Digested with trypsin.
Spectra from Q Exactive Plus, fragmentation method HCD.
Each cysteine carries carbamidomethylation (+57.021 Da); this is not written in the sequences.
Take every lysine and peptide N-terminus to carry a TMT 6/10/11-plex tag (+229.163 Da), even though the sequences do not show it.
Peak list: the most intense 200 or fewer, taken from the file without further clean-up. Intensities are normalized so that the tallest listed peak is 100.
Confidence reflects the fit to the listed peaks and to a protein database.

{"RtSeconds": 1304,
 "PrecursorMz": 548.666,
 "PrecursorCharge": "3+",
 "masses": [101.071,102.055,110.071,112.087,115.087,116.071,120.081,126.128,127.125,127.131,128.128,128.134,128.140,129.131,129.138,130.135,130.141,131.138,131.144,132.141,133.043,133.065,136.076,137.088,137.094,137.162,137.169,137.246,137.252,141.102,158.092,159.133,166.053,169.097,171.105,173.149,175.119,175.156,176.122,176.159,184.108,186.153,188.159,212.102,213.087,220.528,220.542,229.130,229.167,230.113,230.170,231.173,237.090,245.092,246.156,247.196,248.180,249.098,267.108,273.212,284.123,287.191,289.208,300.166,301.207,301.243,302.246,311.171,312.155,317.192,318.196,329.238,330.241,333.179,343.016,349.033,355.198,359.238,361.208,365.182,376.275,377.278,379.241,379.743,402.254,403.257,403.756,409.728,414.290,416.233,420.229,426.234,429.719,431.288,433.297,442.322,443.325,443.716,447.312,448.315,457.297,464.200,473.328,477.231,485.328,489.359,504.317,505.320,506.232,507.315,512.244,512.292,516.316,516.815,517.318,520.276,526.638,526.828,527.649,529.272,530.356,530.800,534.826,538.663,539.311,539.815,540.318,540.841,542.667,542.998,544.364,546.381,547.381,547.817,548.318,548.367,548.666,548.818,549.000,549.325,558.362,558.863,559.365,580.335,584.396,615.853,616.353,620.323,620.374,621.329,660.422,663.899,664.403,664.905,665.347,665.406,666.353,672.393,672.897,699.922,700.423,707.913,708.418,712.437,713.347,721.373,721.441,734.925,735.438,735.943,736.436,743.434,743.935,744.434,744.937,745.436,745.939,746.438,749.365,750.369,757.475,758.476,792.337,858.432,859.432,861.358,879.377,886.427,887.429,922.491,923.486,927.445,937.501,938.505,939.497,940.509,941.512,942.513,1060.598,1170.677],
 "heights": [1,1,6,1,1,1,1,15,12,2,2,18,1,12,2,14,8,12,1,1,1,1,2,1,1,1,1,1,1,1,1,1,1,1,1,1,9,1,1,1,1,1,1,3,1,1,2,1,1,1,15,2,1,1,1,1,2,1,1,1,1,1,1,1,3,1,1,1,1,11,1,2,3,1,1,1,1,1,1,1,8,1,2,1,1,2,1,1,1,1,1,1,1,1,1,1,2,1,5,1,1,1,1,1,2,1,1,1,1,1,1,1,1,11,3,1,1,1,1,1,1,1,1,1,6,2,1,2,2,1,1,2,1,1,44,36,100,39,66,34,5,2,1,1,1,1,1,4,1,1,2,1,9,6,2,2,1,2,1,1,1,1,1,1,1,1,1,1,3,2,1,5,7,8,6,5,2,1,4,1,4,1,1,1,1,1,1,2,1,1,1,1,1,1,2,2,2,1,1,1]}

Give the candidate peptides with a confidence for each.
{"ALAVSSKPDAAR": "confident, 99%"}

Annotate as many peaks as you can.
175.119 = y1 +R | 246.156 = y2 +A | 317.192 = y3 +A | 529.272 = y5 +PD | 1060.598 = y8 +SSK | 530.800 = y8++ | 580.335 = y9++ +V | 615.853 = y10++ +A | 672.393 = y11++ +L | 301.207 = b1 +A | 414.290 = b2 +L | 485.328 = b3 +A | 584.396 = b4 +V | 558.362 = b7++ +SSK | 664.403 = b9++ +PD | 699.922 = b10++ +A | 735.438 = b11++ +A | 158.092 = y1-NH3 | 229.130 = y2-NH3 | 300.166 = y3-NH3 | 512.244 = y5-NH3 | 273.212 = a1 | 542.667 = p-H2O+++ | 548.666 = p+++ | 284.123 = internal PDA | 112.087 = Imm-R-NH3 | 230.170 = whole tag | 126.128 = reporter | 127.125 = reporter | 127.131 = reporter | 128.128 = reporter | 128.134 = reporter | 128.140 = reporter | 129.131 = reporter | 129.138 = reporter | 130.135 = reporter | 130.141 = reporter | 131.138 = reporter | 131.144 = reporter | 132.141 = reporter isotope | 176.122 = y1 isotope | 231.173 = whole tag isotope | 318.196 = y3 isotope | 542.998 = p-H2O+++ isotope | 549.000 = p+++ isotope | 558.863 = b7++ isotope | 559.365 = b7++ 2nd isotope | 616.353 = y10++ isotope | 664.905 = b9++ isotope | 665.406 = b9++ 2nd isotope | 672.897 = y11++ isotope | 700.423 = b10++ isotope | 735.943 = b11++ isotope

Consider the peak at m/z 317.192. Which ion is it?
m/z 317.192 is assigned as y3, that is, the last 3 residues (AAR), charge 1+.

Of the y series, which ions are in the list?
y1, y2, y3, y5, y8, y9, y10 and y11.

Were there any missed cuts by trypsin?
No missed cleavages.